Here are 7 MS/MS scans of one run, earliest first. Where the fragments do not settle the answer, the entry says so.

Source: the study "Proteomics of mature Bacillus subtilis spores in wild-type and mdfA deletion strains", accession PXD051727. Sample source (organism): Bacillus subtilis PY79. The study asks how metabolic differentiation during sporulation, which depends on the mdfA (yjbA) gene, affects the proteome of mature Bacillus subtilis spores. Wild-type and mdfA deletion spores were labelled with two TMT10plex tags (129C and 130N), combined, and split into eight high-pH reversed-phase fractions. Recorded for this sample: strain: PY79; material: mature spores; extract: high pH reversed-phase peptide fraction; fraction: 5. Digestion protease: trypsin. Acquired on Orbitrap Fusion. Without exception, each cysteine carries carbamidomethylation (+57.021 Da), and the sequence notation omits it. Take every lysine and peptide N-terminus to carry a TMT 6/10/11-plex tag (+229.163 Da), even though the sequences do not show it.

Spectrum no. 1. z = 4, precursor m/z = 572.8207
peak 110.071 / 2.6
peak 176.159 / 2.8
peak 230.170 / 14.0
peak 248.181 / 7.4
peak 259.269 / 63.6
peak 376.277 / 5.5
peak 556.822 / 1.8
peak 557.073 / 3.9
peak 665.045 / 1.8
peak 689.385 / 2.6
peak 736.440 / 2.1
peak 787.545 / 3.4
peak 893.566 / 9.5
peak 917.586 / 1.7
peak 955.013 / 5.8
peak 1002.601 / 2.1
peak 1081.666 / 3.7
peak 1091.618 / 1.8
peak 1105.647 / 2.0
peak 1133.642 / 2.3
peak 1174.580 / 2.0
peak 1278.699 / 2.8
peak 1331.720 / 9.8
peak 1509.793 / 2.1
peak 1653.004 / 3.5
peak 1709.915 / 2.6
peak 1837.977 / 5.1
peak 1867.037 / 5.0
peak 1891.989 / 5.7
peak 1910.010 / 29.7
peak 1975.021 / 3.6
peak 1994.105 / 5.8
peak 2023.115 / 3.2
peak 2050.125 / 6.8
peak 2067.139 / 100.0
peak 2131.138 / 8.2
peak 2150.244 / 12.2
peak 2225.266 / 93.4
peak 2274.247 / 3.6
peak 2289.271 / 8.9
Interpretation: EKTGAGMM[Oxidation]DCKK (confidence 80%); else EKTGAGM[Oxidation]MDCKK (confidence 5%)
The peaks do not settle the modification site.
Ion assignments (top candidate): y1 = 376.28, y3 = 893.57, b6 = 1002.60, b7 = 1133.64, a7 = 1105.65, prec-CH4SO++++ = 556.82, intact tag = 230.17, prec-CH4SO++++ isotope = 557.07

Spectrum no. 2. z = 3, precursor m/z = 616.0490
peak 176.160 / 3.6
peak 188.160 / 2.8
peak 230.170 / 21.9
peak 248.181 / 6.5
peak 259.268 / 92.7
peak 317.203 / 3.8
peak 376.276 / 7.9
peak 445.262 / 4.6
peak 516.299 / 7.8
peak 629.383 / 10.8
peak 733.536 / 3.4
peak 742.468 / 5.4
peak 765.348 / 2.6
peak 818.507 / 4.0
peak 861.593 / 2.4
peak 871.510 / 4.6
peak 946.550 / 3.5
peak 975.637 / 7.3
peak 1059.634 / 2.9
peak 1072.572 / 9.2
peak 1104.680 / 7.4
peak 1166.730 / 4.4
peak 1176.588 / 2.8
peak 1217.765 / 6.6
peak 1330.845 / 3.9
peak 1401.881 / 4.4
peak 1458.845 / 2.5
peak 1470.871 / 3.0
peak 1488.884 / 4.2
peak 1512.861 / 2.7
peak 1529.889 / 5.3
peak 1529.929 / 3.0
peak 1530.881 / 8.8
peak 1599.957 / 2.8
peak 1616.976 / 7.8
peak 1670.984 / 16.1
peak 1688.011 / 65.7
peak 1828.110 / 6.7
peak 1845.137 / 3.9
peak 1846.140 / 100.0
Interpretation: SQALIENQKK (confidence 99%)
PTMs: only the fixed ones; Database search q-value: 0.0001
Ion assignments: y1 = 376.28, y2 = 733.54, y3 = 861.59, y4 = 975.64, y5 = 1104.68, y6 = 1217.77, y7 = 1330.85, y8 = 1401.88, b1 = 317.20, b2 = 445.26, b3 = 516.30, b4 = 629.38, b5 = 742.47, b6 = 871.51, b9 = 1470.87, prec = 1846.14, intact tag = 230.17

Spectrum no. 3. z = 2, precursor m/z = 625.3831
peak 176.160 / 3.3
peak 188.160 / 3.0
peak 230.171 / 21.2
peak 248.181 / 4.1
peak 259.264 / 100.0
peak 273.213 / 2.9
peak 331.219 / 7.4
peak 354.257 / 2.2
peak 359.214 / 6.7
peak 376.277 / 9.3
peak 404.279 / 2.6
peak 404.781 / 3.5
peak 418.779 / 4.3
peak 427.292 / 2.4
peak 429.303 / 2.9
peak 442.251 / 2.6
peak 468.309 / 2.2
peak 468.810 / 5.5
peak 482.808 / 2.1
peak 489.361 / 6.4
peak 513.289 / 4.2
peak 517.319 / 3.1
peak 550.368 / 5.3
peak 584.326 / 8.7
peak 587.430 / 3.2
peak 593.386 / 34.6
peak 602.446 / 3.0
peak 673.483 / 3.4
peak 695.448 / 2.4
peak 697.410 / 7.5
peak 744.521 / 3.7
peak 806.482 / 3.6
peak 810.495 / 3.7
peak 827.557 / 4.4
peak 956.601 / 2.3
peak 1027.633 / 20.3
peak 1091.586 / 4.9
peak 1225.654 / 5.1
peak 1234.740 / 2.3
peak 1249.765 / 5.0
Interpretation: EM[Oxidation]AAILK (confidence 90%)
PTMs: oxidation on M2; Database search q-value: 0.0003
Ion assignments: y1 = 376.28, y2 = 489.36, y3 = 602.45, y4 = 673.48, y5 = 744.52, b1 = 359.21, y6-CH4SO = 827.56, b2-CH4SO = 442.25, b3-CH4SO = 513.29, b4-CH4SO = 584.33, b5-CH4SO = 697.41, b6-CH4SO = 810.50, a1 = 331.22, prec-CH4SO++ = 593.39, prec = 1249.77, intact tag = 230.17

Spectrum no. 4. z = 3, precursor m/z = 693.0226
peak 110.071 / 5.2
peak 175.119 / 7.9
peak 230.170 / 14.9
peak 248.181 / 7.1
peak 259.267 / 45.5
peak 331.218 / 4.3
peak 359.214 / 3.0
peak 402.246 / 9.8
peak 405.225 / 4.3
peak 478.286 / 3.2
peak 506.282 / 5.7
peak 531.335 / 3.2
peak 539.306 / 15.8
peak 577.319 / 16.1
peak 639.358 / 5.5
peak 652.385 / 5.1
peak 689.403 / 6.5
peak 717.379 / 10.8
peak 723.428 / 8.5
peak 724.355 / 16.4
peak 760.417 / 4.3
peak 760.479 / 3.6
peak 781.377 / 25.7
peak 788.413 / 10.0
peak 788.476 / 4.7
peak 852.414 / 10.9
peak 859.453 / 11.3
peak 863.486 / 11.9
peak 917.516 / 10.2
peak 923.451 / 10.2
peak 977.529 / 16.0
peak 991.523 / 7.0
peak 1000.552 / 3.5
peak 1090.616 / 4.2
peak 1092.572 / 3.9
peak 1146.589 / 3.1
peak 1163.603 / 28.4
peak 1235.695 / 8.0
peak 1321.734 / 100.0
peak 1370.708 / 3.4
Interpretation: EFAM[Oxidation]GAALNGM[Oxidation]ALHGGLR (confidence 99%)
PTMs: oxidation on M4 and oxidation on M11; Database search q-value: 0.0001
Ion assignments: y1 = 175.12, y4 = 402.25, y5 = 539.31, y6 = 652.39, y7 = 723.43, b1 = 359.21, b2 = 506.28, b3 = 577.32, b4 = 724.36, b5 = 781.38, b6 = 852.41, b7 = 923.45, y9-CH4SO = 863.49, y10-CH4SO = 977.53, y11-CH4SO = 1090.62, b5-CH4SO = 717.38, b6-CH4SO = 788.41, b7-CH4SO = 859.45, a1 = 331.22, a2 = 478.29, imm. H = 110.07, intact tag = 230.17

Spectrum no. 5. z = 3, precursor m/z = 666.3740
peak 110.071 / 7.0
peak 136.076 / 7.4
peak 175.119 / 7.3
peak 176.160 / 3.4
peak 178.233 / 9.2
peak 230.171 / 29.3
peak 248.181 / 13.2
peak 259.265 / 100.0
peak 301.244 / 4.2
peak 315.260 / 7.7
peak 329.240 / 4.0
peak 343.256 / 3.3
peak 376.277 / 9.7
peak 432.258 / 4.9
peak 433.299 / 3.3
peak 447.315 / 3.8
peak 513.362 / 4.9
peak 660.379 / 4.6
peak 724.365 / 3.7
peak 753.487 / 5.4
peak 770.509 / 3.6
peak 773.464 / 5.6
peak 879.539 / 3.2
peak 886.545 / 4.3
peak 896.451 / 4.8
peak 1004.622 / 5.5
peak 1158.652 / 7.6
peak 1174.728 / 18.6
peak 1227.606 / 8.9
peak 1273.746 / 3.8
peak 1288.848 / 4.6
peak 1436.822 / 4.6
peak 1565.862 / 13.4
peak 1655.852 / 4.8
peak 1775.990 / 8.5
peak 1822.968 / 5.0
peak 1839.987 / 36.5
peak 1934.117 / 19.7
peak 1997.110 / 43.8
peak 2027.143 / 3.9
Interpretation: LGITRPAYTAYELGSR (confidence 99%)
PTMs: only the fixed ones; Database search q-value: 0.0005
Ion assignments: y1 = 175.12, y4 = 432.26, y6 = 724.37, y8 = 896.45, y11 = 1227.61, b1 = 343.26, b3 = 513.36, b5 = 770.51, b10 = 1273.75, b11 = 1436.82, b12 = 1565.86, b5-NH3 = 753.49, a1 = 315.26, prec = 1997.11, imm. Y = 136.08, intact tag = 230.17

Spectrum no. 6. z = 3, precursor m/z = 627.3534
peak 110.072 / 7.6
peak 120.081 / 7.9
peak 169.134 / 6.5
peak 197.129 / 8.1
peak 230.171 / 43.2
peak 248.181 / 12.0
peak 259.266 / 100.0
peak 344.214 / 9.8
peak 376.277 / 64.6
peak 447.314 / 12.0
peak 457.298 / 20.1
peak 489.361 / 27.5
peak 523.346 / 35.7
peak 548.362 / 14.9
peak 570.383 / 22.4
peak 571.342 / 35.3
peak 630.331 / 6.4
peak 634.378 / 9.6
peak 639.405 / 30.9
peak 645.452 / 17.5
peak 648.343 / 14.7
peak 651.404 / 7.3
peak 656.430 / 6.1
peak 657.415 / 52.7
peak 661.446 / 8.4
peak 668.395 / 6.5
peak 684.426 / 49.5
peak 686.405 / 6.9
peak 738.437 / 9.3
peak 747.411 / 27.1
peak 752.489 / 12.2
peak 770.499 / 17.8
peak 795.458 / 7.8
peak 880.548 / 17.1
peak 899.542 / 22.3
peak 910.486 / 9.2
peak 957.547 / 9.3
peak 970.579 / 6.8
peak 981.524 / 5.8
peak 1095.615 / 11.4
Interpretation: NLLSIEADGSQFK (confidence 99%)
PTMs: only the fixed ones; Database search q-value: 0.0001
Ion assignments: y1 = 376.28, y2 = 523.35, y3 = 651.40, y4 = 738.44, y5 = 795.46, y6 = 910.49, y7 = 981.52, b1 = 344.21, b2 = 457.30, b3 = 570.38, b4 = 657.42, b5 = 770.50, b6 = 899.54, b7 = 970.58, y3-NH3 = 634.38, b4-H2O = 639.41, b5-H2O = 752.49, imm. F = 120.08, intact tag = 230.17

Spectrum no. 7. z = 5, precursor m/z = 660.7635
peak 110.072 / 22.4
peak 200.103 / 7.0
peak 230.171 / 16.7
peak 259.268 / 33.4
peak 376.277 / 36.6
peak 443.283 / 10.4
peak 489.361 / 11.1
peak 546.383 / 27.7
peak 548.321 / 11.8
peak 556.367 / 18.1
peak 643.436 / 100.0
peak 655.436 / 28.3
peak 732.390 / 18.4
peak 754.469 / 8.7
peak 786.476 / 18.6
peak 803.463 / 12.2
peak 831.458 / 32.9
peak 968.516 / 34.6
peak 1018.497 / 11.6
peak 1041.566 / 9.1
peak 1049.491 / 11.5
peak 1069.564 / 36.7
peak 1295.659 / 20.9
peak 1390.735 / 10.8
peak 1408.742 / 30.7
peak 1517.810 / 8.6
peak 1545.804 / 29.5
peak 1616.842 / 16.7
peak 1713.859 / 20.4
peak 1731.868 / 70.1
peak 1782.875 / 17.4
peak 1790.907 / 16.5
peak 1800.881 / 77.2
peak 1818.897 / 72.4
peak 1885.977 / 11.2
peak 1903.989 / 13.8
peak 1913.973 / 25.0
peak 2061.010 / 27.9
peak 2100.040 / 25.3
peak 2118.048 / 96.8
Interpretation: SPFGGGVHTPELHADSLEGLVAQQPGIK (confidence 99%)
PTMs: only the fixed ones; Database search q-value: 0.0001
Ion assignments: y1 = 376.28, y2 = 489.36, y3 = 546.38, y4 = 643.44, b6 = 732.39, b7 = 831.46, b8 = 968.52, b9 = 1069.56, b11 = 1295.66, b12 = 1408.74, b13 = 1545.80, b14 = 1616.84, b15 = 1731.87, b16 = 1818.90, b18 = 2061.01, b19 = 2118.05, y5-NH3 = 754.47, b12-H2O = 1390.74, b15-H2O = 1713.86, b16-H2O = 1800.88, b17-H2O = 1913.97, b19-H2O = 2100.04, a7 = 803.46, a9 = 1041.57, a13 = 1517.81, a16 = 1790.91, internal AQ = 200.10, imm. H = 110.07, intact tag = 230.17
Likely co-fragmented peptide: NVIVMIGDGM[Oxidation]GTPYIR, 3+, precursor 661.02. Ions: b2 = 443.28, y4 = 548.32, b3 = 556.37, b4 = 655.44, b5 = 786.48